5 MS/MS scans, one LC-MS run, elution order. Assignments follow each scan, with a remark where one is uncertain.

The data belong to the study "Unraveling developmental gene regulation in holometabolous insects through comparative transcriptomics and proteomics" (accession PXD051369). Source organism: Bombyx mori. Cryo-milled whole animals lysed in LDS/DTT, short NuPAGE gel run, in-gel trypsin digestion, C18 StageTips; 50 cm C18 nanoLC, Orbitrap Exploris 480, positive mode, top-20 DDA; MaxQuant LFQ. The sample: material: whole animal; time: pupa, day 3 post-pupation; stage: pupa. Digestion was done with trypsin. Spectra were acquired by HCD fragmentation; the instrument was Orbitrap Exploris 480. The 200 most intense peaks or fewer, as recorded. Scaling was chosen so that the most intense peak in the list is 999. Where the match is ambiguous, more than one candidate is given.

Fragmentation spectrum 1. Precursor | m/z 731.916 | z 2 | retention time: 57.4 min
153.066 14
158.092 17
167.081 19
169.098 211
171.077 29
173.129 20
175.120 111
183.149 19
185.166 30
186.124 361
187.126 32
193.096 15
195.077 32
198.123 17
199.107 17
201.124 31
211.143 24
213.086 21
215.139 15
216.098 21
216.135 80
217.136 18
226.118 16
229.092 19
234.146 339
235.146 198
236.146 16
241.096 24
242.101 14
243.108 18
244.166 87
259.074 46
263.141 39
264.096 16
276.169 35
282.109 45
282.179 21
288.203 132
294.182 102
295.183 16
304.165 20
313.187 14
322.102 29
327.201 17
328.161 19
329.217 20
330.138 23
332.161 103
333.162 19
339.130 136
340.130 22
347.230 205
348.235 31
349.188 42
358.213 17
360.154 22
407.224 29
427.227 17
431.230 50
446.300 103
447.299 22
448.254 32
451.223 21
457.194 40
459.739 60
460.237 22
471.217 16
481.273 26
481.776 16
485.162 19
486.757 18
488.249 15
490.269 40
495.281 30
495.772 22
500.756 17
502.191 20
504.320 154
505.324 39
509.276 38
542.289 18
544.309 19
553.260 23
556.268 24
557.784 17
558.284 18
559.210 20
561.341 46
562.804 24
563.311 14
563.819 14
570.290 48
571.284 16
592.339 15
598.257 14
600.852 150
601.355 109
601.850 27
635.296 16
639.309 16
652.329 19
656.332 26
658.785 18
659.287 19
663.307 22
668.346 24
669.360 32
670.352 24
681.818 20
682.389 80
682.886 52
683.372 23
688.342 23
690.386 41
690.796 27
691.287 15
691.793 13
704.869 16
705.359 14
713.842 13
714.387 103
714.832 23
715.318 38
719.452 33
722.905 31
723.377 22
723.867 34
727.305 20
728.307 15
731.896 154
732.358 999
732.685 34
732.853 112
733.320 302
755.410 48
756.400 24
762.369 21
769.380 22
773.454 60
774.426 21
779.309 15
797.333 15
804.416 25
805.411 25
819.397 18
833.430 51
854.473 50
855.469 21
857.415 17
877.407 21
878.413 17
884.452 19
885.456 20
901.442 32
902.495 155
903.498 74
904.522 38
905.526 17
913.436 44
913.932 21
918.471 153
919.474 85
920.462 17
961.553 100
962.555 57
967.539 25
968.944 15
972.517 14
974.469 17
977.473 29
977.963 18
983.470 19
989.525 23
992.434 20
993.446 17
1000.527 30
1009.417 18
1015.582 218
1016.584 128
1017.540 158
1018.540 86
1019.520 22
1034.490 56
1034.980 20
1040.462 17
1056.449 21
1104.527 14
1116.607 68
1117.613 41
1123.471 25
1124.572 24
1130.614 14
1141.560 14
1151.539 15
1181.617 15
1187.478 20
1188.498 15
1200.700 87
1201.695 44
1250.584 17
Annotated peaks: 173.129 (internal LS-CO) | 201.124 (internal LS) | 216.135 (y2-H2O) | 217.136 (y2-H2O 13C) | 229.092 (internal NN) | 234.146 (y2) | 235.146 (a2) | 236.146 (a2 13C) | 263.141 (b2) | 313.187 (internal NVV) | 328.161 (internal NNV) | 329.217 (y3-H2O) | 347.230 (y3) | 348.235 (y3 13C) | 349.188 (internal YK(+57.02)) | 431.230 (b3-NH3) | 446.300 (y4) | 447.299 (y4 13C) | 448.254 (b3) | 451.223 (b7-NH3++) | 459.739 (b7++) | 460.237 (b7++ 13C) | 500.756 (b8-NH3++) | 509.276 (b8++) | 544.309 (b4-NH3) | 561.341 (b4) | 592.339 (y10-NH3++) | 600.852 (y10++) | 601.355 (y10++ 13C) | 682.389 (y11++) | 682.886 (y11++ 13C) | 690.386 (b5) | 773.454 (y7) | 901.442 (b7-NH3) | 902.495 (y8) | 903.498 (y8 13C) | 918.471 (b7) | 919.474 (b7 13C) | 1015.582 (y9) | 1016.584 (y9 13C) | 1017.540 (b8) | 1018.540 (b8 13C) | 1116.607 (b9) | 1117.613 (b9 13C) | 1200.700 (y10) | 1201.695 (y10 13C)
Interpretation: VYK(+57.02)LENNVVLSK (fairly high)
Modified residues: carbamidomethylation on K3 | Molecular formula: C66H111N17O20 | Share of listed intensity explained: 35%

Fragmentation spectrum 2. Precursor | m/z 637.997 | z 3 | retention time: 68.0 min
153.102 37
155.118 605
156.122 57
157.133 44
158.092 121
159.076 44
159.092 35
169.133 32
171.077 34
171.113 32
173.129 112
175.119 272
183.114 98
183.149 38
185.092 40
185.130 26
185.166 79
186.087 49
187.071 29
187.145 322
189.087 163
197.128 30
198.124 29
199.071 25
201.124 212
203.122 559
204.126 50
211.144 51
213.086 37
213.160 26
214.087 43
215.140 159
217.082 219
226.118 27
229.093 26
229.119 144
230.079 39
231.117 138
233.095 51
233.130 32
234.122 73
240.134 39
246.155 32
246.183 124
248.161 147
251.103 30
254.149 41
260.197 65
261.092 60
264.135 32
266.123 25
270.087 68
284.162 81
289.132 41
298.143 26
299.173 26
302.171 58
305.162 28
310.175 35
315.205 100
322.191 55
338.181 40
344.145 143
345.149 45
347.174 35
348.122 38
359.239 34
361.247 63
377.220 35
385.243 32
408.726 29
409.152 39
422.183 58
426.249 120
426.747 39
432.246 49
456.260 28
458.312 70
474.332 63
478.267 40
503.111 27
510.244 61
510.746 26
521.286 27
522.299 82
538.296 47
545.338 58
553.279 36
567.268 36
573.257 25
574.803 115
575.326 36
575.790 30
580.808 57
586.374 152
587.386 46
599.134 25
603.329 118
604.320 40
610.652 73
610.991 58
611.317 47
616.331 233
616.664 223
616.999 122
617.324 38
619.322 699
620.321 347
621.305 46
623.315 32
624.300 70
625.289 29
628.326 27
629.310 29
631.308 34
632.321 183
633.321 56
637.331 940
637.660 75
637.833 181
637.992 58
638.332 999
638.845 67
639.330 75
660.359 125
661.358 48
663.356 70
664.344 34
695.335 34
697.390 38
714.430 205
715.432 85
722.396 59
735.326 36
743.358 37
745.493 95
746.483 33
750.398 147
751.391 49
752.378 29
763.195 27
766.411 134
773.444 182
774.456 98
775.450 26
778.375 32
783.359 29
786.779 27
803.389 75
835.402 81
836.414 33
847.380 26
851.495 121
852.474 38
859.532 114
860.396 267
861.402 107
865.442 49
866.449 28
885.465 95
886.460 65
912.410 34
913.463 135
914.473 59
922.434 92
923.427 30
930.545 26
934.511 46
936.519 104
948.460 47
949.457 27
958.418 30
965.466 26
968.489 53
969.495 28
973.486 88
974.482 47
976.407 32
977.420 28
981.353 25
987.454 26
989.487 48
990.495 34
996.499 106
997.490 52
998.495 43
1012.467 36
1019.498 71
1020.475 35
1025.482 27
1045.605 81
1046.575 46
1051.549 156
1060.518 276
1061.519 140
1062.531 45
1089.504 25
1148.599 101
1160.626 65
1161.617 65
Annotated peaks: 158.092 (y1-NH3) | 175.119 (y1) | 246.155 (y2) | 302.171 (b5++) | 359.239 (y3) | 426.249 (y7++) | 426.747 (y7++ 13C) | 456.260 (b4) | 458.312 (y4) | 586.374 (y5) | 603.329 (b5) | 616.331 (parent-CH4SO+++) | 616.664 (parent-CH4SO+++ 13C) | 616.999 (parent-CH4SO+++ 13C2) | 714.430 (y6) | 715.432 (y6 13C) | 750.398 (b6) | 851.495 (y7) | 885.465 (a7) | 913.463 (b7) | 914.473 (b7 13C) | 996.499 (b8-CH4SO)
Interpretation: RGELFFYM(+15.99)HQQVIAR via the M+1 peak (fairly high)
Modified residues: oxidation on M8 | Molecular formula: C87H131N25O22S | Share of listed intensity explained: 15%

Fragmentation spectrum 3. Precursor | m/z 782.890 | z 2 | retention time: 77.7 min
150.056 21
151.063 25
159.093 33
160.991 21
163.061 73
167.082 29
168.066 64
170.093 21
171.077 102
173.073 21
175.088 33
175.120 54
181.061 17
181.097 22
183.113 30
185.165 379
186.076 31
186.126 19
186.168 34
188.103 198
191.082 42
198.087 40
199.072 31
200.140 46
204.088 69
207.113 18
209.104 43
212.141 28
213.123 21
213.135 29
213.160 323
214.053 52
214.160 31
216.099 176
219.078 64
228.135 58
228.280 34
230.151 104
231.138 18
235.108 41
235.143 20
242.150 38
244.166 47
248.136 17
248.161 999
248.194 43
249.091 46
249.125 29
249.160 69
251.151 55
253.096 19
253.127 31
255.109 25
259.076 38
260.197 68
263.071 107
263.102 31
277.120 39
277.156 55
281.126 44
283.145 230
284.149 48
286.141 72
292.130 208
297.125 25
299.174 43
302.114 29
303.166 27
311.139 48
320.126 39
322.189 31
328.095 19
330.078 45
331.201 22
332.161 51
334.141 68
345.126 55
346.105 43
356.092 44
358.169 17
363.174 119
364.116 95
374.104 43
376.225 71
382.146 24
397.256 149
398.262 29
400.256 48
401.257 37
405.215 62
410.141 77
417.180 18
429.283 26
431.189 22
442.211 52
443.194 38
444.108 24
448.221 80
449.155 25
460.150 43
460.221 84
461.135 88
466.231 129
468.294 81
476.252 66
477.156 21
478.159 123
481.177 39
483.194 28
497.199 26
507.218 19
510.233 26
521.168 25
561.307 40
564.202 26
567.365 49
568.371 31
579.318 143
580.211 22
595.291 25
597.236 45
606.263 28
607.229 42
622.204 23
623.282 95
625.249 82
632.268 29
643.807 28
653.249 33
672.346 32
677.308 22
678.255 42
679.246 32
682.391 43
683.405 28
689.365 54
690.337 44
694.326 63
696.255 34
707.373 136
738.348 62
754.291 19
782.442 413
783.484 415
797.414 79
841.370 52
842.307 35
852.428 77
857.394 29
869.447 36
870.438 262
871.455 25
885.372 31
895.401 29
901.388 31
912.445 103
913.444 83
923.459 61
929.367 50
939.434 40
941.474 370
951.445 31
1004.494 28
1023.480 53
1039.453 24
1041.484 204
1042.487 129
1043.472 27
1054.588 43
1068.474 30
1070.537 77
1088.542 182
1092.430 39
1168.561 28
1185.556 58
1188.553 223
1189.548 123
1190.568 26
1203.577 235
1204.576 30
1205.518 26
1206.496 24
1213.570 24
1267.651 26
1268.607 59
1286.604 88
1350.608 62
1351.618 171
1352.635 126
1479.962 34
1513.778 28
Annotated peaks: 185.165 (a2) | 186.168 (a2 13C) | 213.160 (b2) | 260.197 (y2) | 286.141 (internal DVA) | 322.189 (internal AHI) | 376.225 (b3) | 397.256 (y3) | 398.262 (y3 13C) | 468.294 (y4) | 567.365 (y5) | 568.371 (y5 13C) | 682.391 (y6) | 797.414 (y7) | 912.445 (y8) | 913.444 (y8 13C) | 1023.480 (y9-H2O) | 1041.484 (y9) | 1042.487 (y9 13C) | 1188.553 (y10) | 1189.548 (y10 13C) | 1351.618 (y11)
Interpretation: VLYFEDDDVAHIK via the M+1 peak (high)
Modified residues: none | Molecular formula: C72H106N16O23 | Share of listed intensity explained: 19% | Protein match: glutamine--fructose-6-phosphate transaminase (isomerizing) (101743496, A0A8R2ALC1) | Residues: 266-278

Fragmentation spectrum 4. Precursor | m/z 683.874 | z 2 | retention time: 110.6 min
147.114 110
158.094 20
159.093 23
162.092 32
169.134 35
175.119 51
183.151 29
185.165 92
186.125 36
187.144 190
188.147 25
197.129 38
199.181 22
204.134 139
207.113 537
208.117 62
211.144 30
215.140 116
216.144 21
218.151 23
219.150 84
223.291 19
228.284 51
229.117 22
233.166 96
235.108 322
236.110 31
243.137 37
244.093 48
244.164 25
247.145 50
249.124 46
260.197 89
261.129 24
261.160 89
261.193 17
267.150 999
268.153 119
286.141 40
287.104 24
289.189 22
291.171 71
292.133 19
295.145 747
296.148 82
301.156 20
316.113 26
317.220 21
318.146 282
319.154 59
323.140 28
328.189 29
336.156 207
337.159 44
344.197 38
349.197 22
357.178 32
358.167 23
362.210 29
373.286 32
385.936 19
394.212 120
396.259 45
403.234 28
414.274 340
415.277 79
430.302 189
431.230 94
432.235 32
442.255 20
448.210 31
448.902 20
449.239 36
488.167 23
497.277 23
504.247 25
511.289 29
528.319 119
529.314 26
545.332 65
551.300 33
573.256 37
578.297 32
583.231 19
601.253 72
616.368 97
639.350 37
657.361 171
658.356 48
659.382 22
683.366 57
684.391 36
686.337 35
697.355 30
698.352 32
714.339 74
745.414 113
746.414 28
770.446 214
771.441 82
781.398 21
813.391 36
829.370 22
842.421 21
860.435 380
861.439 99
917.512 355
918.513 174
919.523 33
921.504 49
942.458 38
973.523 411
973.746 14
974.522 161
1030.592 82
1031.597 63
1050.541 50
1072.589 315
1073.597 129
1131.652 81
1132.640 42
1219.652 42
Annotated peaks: 147.114 (y1) | 186.125 (y2-H2O) | 204.134 (y2) | 207.113 (a2) | 208.117 (a2 13C) | 235.108 (b2) | 236.110 (b2 13C) | 317.220 (y3) | 318.146 (b3-H2O) | 336.156 (b3) | 337.159 (b3 13C) | 344.197 (internal FTL-H2O) | 357.178 (internal LEN) | 362.210 (internal FTL) | 396.259 (y4-H2O) | 414.274 (y4) | 415.277 (y4 13C) | 431.230 (b4-H2O) | 432.235 (b4-H2O 13C) | 449.239 (b4) | 504.247 (internal FLEN) | 511.289 (y5-NH3) | 528.319 (y5) | 578.297 (b5-H2O) | 639.350 (y6-H2O) | 657.361 (y6) | 770.446 (y7) | 917.512 (y8) | 918.513 (y8 13C) | 919.523 (y8 13C2) | 1030.592 (y9) | 1031.597 (y9 13C) | 1131.652 (y10) | 1219.652 (b11)
Interpretation: SFTLFLENPLGK via the M+1 peak (high)
Modified residues: none | Molecular formula: C65H100N14O18 | Share of listed intensity explained: 36% | Protein match: Isoleucine--tRNA ligase, cytoplasmic (A0A8R2ANA7) | Residues: 1203-1214

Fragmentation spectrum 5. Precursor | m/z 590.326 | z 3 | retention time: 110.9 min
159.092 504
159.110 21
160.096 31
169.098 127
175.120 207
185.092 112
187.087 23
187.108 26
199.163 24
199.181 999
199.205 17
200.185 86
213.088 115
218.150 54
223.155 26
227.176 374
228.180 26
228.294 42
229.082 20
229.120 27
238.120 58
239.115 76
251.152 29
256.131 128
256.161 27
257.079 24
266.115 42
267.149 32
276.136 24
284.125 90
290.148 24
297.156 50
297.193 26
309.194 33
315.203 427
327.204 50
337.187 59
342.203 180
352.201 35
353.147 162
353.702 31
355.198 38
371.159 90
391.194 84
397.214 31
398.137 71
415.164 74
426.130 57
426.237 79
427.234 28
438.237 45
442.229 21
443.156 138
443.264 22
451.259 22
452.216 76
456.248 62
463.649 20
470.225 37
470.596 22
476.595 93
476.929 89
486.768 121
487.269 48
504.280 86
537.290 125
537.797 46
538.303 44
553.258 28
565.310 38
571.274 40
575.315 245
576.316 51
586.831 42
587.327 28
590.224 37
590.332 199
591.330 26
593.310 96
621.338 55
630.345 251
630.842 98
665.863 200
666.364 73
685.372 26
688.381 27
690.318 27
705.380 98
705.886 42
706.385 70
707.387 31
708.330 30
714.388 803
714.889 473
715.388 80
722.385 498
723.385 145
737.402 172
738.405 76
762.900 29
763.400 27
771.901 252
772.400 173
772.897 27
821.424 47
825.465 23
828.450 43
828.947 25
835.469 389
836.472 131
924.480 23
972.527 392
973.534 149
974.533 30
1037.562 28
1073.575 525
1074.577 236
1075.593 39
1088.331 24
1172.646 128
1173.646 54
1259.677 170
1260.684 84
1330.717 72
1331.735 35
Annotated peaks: 169.098 (internal PA) | 175.120 (y1) | 185.092 (internal DP-CO) | 187.108 (internal SV) | 199.181 (a2) | 200.185 (a2 13C) | 213.088 (internal DP) | 223.155 (internal HL-CO) | 227.176 (b2) | 228.180 (b2 13C) | 229.120 (internal LD) | 238.120 (internal PAS-H2O) | 239.115 (internal TH) | 251.152 (internal HL) | 256.131 (internal PAS) | 284.125 (internal DPA) | 290.148 (y2) | 342.203 (b3) | 352.201 (internal THL) | 355.198 (internal PASV) | 371.159 (internal DPAS) | 391.194 (y3) | 456.248 (internal PASVT) | 476.595 (y13+++) | 476.929 (y13+++ 13C) | 486.768 (y8++) | 487.269 (y8++ 13C) | 504.280 (y4) | 537.290 (y9++) | 537.797 (y9++ 13C) | 538.303 (y9++ 13C2) | 575.315 (y5) | 576.316 (y5 13C) | 586.831 (y10++) | 587.327 (y10++ 13C) | 593.310 (internal PASVTH) | 621.338 (y11-H2O++) | 630.345 (y11++) | 630.842 (y11++ 13C) | 665.863 (y12++) | 666.364 (y12++ 13C) | 705.380 (y13-H2O++) | 705.886 (y13-H2O++ 13C) | 706.385 (y13-H2O++ 13C2) | 714.388 (y13++) | 714.889 (y13++ 13C) | 715.388 (y13++ 13C2) | 722.385 (y6) | 723.385 (y6 13C) | 762.900 (y14-H2O++) | 763.400 (y14-H2O++ 13C) | 771.901 (y14++) | 772.400 (y14++ 13C) | 772.897 (y14++ 13C2) | 828.450 (y15++) | 828.947 (y15++ 13C) | 835.469 (y7) | 836.472 (y7 13C) | 972.527 (y8) | 973.534 (y8 13C) | 974.533 (y8 13C2) | 1073.575 (y9) | 1074.577 (y9 13C) | 1172.646 (y10) | 1173.646 (y10 13C) | 1259.677 (y11) | 1260.684 (y11 13C) | 1330.717 (y12)
Interpretation: LLDPASVTHLFALTDR (medium)